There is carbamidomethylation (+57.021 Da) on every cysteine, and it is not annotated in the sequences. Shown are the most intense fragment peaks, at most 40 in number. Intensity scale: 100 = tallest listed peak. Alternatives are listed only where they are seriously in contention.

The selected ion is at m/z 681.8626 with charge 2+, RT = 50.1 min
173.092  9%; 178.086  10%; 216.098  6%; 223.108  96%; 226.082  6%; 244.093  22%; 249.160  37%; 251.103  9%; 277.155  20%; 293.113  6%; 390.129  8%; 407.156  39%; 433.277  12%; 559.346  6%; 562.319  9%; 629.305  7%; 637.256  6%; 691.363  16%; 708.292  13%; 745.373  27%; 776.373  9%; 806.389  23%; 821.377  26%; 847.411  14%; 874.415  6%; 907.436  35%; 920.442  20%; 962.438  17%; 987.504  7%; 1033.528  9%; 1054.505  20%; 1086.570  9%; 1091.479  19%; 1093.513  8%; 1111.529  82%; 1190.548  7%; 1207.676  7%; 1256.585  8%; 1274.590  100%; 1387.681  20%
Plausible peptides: {"YIVIEPGDTDLK": "fairly high, 90%"}
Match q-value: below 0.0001
Measured neutral mass: 1361.711 Da
Assigned peaks: 745.373 -> y_7; 874.415 -> y_8; 987.504 -> y_9; 1086.570 -> y_10; 277.155 -> b_2; 249.160 -> a_2
Probable second peptide in the scan: SYNEYIYGFTDEETGKK [z=3] - 251.103 -> b_2; 433.277 -> y_4; 562.319 -> y_5; 691.363 -> y_6; 806.389 -> y_7; 907.436 -> y_8; 1054.505 -> y_9; 1111.529 -> y_10; 1274.590 -> y_11; 1387.681 -> y_12

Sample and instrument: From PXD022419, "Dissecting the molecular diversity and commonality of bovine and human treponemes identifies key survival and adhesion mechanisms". For digestion, trypsin was used. MS used: Q Exactive.